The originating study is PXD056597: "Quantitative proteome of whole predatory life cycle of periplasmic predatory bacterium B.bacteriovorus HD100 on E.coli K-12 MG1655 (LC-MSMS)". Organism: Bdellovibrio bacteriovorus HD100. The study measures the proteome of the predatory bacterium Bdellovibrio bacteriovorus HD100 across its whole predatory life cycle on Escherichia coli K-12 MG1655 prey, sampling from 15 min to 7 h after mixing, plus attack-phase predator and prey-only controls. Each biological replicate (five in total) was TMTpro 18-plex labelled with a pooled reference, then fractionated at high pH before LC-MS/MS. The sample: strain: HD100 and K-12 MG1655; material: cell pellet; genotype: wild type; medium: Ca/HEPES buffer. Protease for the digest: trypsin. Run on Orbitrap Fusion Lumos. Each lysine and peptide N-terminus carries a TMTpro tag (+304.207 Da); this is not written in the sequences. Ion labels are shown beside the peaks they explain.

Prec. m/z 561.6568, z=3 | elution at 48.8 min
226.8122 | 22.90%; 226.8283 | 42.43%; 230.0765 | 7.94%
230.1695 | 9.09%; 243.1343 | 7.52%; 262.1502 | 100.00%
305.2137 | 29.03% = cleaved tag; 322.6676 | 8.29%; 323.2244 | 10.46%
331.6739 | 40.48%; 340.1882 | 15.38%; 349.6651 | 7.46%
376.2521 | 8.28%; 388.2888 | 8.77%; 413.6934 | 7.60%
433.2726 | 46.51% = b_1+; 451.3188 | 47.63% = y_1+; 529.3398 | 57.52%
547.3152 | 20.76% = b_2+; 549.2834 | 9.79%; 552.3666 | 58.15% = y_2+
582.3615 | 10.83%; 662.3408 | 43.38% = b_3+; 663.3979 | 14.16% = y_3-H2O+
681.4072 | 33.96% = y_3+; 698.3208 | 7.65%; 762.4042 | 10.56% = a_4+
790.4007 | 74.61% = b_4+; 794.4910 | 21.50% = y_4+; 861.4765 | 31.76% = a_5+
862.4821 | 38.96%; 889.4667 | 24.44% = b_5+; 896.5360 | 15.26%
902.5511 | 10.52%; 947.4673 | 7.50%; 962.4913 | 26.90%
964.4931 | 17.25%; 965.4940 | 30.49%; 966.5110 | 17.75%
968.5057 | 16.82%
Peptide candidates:
  QNDQVLETK | high
Modified residues: only the fixed ones
Chemical formula: C60[13C]14H125N15[15N]4O24
Calculated mass: 1681.9496 Da
From protein: AgmX/PglI C-terminal domain-containing protein (Bd1476, Q6MMZ3)
Protein's organism: Bdellovibrio bacteriovorus
Precursor neutral mass: 1681.949 Da
Stretches of unproven order: none